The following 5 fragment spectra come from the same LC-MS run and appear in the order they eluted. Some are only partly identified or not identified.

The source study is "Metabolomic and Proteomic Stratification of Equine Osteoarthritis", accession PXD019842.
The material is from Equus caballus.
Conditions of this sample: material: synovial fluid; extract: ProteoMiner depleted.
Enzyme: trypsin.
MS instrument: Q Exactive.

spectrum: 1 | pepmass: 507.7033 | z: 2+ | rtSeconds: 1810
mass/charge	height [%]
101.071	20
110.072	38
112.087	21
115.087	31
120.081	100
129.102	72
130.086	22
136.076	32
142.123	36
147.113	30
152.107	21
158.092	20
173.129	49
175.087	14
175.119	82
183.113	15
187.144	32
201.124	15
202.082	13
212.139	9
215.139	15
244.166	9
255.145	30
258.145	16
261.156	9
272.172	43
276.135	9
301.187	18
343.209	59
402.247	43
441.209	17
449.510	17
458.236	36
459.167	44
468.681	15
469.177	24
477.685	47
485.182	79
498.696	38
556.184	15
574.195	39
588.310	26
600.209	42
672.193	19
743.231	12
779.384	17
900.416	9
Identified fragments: no assignments
ID: unassigned

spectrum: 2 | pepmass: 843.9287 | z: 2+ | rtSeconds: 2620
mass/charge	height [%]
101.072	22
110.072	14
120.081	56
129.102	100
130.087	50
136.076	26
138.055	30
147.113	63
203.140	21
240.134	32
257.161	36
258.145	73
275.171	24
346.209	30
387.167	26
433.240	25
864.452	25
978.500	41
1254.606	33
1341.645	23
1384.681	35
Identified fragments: y1-H2O at 129.102; y2-NH3 at 258.145; y1 at 147.113; F immonium at 120.081; y1-NH3 at 130.087; b9 at 978.500; y2-H2O at 257.161; b11 at 1254.606; y3 at 346.209; Y immonium at 136.076; y4 at 433.240; b8 at 864.452; y2 at 275.171; b12 at 1341.645; Q immonium at 101.072
ID: AATSRYTLNFESAQK
P(correct): 0.90

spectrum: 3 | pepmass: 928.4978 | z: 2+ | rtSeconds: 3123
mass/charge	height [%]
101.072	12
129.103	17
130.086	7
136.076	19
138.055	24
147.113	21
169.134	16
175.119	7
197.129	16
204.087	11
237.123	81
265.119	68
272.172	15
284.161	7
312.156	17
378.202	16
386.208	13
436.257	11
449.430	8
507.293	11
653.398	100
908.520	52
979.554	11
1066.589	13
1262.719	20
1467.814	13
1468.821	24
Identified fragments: y6 at 653.398; a2 at 237.123; b2 at 265.119; y9 at 908.520; y1 at 147.113; y13 at 1262.719; Y immonium at 136.076; internal DPV at 312.156; y1-H2O at 129.103; internal PV-CO at 169.134; b3 at 378.202; internal PV at 197.129; y11 at 1066.589; Q immonium at 101.072; internal PPLQA at 507.293; internal PPLQ at 436.257; y10 at 979.554; y1-NH3 at 130.086; internal PVS at 284.161
ID: TYITDPVSAPSAPPLQAK
P(correct): 0.90

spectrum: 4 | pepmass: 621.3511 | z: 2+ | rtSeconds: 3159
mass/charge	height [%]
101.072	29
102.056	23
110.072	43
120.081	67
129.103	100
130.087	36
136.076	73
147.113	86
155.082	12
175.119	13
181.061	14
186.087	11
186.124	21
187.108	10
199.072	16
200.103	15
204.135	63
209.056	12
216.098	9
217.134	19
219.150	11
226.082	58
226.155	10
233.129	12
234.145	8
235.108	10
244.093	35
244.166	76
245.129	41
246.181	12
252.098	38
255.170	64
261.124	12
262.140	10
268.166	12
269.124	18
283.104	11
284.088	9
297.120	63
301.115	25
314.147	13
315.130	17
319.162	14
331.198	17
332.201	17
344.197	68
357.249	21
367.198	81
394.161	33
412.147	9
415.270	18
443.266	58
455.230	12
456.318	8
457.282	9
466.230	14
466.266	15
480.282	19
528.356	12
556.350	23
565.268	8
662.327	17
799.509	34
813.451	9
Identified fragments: y1-H2O at 129.103; y1 at 147.113; y2 at 244.166; internal PFV at 344.197; F immonium at 120.081; b3-H2O at 297.120; internal PFVV at 443.266; b2-H2O at 226.082; y1-NH3 at 130.087; b2 at 244.093; y7 at 799.509; Q immonium at 101.072; a1 at 102.056; internal PFVVL at 556.350; y3 at 357.249; b3 at 315.130; internal NAQ at 314.147; y2-H2O at 226.155; a2 at 216.098; y4 at 456.318
ID: ENAQPFVVLPK
P(correct): 0.99

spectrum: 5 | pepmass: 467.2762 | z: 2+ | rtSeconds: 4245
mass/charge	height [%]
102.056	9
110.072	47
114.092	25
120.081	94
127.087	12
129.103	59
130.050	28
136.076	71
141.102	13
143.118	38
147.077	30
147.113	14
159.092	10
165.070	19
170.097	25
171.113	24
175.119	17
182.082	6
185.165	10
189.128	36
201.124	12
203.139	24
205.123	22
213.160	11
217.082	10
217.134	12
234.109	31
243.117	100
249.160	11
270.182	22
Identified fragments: no assignments
ID: unknown